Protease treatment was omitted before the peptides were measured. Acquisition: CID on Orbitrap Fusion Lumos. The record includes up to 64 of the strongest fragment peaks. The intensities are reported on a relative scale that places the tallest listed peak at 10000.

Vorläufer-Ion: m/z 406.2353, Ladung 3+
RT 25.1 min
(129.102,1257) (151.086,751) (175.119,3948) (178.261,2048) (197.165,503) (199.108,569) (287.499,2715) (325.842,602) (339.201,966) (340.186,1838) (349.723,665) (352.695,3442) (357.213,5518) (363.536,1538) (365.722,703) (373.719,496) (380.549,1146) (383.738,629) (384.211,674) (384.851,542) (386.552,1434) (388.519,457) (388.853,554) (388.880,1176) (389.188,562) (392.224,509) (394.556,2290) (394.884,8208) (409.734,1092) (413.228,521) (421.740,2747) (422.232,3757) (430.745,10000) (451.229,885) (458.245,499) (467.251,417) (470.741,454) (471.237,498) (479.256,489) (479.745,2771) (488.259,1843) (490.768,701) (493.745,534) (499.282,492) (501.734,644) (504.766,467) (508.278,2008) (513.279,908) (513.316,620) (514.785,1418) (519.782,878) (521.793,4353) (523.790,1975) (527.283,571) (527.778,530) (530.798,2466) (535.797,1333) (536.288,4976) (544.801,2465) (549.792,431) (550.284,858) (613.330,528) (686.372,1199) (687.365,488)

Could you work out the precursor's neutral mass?
Subtract 1.00728 from the m/z and multiply the result by 3: 1215.684 Da.

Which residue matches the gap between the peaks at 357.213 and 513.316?
A difference of 156.103 is observed; it matches arginine (R), residue mass 156.101.

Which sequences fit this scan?
KLDRPRFER
Match confidence: 0.99

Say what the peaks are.
430.75: y6^2 | 357.21: b3 | 536.29: y8-17^2 | 521.79: b8^2 | 175.12: y1 | 422.23: y6-17^2 | 352.70: y5^2 | 479.75: y7-17^2 | 421.74: y6-18^2 | 287.50: y6^3 | 544.80: y8^2 | 488.26: y7^2 | 340.19: b3-17 | 363.54: y8^3 | 535.80: y8-18^2 | 686.37: y5-18 | 339.20: b3-18 | 513.28: b8-17^2 | 451.23: y3 | 383.74: b6^2 | 513.32: b4 | 325.84: y7^3 | 479.26: y7-18^2